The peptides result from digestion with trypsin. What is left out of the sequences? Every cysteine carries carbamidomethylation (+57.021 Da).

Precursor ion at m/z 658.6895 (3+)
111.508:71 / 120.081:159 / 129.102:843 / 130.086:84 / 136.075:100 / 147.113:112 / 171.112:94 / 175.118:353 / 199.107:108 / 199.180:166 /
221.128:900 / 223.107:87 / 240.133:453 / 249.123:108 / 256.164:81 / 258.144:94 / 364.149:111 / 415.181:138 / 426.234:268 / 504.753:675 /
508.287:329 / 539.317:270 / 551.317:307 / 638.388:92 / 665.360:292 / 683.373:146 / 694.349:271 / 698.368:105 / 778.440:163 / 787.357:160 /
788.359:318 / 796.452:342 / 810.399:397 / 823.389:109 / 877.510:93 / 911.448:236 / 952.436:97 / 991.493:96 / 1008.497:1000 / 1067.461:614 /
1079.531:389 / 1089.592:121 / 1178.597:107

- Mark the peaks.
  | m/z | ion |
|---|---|
| 147.11 | y1 |
| 551.32 | y4 |
| 810.40 | y7 |
| 911.45 | y8 |
| 1008.50 | y9 |
| 504.75 | y9++ |
| 1079.53 | y10 |
| 1178.60 | y11 |
| 258.14 | b2 |
| 683.37 | b7 |
| 796.45 | b8 |
| 129.10 | y1-H2O |
| 130.09 | y1-NH3 |
| 240.13 | b2-H2O |
| 665.36 | b7-H2O |
| 778.44 | b8-H2O |
| 877.51 | b9-H2O |
| 171.11 | internal VA |
| 199.11 | internal PT |
| 256.16 | internal AAI |
| 426.23 | internal PSVAA |
| 539.32 | internal PSVAAI |
| 120.08 | imm(F) |

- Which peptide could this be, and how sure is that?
  EKPSVAAIVAPTSGN[Deamidated]KFEK
ID confidence: very high, 98%

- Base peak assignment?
  m/z 1008.497, ion y9, the last 9 residues (PTSGNKFEK), charge 1+.

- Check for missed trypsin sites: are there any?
  The count is 1, after K16.

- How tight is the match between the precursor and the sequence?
  Compared with the calculated m/z (658.6896), the error amounts to -0.1 ppm.